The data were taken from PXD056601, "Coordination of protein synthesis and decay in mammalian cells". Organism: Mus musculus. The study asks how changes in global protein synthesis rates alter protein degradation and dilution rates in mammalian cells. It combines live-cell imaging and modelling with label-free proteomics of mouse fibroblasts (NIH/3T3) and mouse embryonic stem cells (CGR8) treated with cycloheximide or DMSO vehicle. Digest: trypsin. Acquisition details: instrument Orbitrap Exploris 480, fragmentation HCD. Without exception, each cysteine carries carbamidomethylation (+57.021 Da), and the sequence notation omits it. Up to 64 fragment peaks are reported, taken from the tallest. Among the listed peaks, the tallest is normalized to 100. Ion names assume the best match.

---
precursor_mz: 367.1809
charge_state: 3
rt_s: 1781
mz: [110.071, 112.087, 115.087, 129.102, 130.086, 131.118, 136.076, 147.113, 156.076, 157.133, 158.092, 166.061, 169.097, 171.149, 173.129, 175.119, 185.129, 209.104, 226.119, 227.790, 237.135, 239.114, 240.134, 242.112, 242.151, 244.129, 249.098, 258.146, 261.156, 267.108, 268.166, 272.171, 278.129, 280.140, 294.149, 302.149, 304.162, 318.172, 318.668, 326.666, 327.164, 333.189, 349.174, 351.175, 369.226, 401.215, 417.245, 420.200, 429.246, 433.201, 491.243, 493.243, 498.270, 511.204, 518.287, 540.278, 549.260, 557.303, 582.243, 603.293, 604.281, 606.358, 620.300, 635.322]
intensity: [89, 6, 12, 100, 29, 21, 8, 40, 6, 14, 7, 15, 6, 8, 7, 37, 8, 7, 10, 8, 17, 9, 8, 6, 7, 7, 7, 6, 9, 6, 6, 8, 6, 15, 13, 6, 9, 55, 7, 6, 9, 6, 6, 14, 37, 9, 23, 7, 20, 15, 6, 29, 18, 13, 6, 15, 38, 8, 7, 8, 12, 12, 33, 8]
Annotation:
- 147.113: y1 +K
- 261.156: y2 +N
- 318.172: y3 +G
- 417.245: y4 +V
- 518.287: y5 +T
- 280.140: b3 +AAH
- 351.175: b4 +A
- 511.204: b5 +C
- 582.243: b6 +A
- 420.200: b9 2+ +TVG
- 129.102: y1-H2O
- 130.086: y1-NH3
- 244.129: y2-NH3
- 115.087: a2
- 240.134: internal TVG-H2O
- 258.146: internal TVG
- 110.071: H immonium
Peptide candidates:
- AAHACATVGNK | 99%
Mods: only the fixed ones
Formula: C44H74N16O15S
Mass error: -2.9 ppm
Explained intensity: 43%
Bond coverage: 8 of 10
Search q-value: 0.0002
Order taken from the database: A1-H3